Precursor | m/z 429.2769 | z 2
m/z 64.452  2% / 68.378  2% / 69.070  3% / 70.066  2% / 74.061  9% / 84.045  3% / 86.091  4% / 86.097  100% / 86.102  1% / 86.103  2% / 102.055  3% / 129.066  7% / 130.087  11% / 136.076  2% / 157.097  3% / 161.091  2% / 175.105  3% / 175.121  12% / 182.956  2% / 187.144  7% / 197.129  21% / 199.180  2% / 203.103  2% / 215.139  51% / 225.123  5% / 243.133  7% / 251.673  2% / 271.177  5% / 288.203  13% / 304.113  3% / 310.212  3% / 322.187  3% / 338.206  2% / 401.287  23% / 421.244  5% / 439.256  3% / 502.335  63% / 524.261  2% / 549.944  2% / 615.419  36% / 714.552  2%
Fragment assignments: 175.121 (y1 +R) | 288.203 (y2 +L) | 401.287 (y3 +L) | 502.335 (y4 +T) | 251.673 (y4++) | 615.419 (y5 +I) | 243.133 (b2 +EI) | 271.177 (y2-NH3) | 225.123 (b2-H2O) | 338.206 (b3-H2O) | 439.256 (b4-H2O) | 102.055 (a1) | 215.139 (a2) | 74.061 (imm T) | 84.045 (imm E-H2O) | 86.097 (imm L/I)
Best hit: EIITLLR [0.99]
Modified residues: none
Molecular formula: C39H72N10O11
Bond coverage: 5 of 6
Precursor neutral mass: 856.539 Da

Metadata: Organism of origin: Maribacter sp. MAR_2009_72. Sample details: strain: MAR_2009_72 (DSM 29384); material: cells; medium: HaHa_100V with 0.3 g/L casamino acids; treatment: galactose; dose: 2 g/L; time: harvest at OD600 0.25. Digest: trypsin. The fragmentation method was HCD, and the measurements were made on Q Exactive HF.